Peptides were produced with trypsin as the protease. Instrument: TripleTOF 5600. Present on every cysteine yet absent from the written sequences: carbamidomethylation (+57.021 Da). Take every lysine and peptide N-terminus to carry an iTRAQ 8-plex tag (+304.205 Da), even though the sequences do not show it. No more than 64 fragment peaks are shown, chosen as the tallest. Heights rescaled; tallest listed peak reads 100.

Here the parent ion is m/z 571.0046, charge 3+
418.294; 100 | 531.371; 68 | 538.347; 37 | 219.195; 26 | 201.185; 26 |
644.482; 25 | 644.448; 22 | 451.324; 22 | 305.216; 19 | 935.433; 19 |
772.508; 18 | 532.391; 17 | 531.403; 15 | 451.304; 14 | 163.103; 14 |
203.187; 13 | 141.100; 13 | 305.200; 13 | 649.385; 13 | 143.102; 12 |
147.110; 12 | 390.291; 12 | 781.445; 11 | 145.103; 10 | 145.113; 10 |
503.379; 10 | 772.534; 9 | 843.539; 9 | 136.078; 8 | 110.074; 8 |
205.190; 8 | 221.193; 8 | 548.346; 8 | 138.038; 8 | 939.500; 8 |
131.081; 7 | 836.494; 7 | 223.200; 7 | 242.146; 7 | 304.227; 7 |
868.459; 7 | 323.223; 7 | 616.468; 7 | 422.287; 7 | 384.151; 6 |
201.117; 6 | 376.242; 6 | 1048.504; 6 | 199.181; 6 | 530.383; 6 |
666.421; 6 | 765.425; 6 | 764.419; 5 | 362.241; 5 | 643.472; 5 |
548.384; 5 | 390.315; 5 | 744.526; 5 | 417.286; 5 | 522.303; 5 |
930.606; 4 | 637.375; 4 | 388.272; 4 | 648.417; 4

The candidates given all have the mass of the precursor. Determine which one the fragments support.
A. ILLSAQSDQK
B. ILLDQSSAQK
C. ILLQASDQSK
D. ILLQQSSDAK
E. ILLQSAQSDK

Candidate C. A count of matched b and y ions gives 5 for A, 3 for B, 10 for C, 6 for D and 7 for E.

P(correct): 0.99
Matched peaks: 451.324 y1, 538.347 y2, 666.421 y3, 781.445 y4, 868.459 y5, 939.500 y6, 418.294 b1, 531.371 b2, 772.534 b4, 930.606 b6, 649.385 y3-NH3, 764.419 y4-NH3, 503.379 a2, 616.468 a3, 744.526 a4, 305.216 whole tag